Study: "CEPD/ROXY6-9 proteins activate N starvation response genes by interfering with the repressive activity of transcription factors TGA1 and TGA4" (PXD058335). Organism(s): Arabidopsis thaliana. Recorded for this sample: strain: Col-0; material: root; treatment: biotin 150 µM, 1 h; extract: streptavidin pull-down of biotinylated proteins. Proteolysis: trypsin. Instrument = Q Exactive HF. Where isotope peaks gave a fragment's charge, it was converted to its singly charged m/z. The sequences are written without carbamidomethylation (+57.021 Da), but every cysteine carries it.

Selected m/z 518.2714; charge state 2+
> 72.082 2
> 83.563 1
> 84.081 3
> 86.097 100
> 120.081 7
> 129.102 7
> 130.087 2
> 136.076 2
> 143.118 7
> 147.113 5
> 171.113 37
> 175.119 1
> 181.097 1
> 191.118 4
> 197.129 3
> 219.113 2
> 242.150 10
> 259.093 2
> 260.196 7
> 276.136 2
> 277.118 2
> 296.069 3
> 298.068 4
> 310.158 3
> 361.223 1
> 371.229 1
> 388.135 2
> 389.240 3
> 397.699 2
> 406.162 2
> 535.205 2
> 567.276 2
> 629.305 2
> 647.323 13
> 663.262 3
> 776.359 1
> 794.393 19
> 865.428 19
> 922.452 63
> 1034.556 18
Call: IGAFEEELK - confident, 99%
Modified residues: none | Elemental formula: C47H74N10O16 | Theoretical neutral mass: 1034.5284 Da | Mass error: -0.2 ppm | Matched intensity: 87% | Bonds covered: 7 of 8 | Measured neutral mass: 1034.528 Da
Assignments: y1 +K (147.113), y2 +L (260.196), y3 +E (389.240), y5 +EE (647.323), y6 +F (794.393), y6 2+ (397.699), y7 +A (865.428), y8 +G (922.452), b2 +IG (171.113), b3 +A (242.150), y1-H2O (129.102), y1-NH3 (130.087), y3-H2O (371.229), a2 (143.118), int. AF-CO (191.118), int. AF (219.113), int. EE (259.093), int. GAF (276.136), int. FE (277.118), int. EEE (388.135), int. FEE (406.162), int. FEEE (535.205), K-NH3 immonium (84.081), L/I immonium (86.097), F immonium (120.081)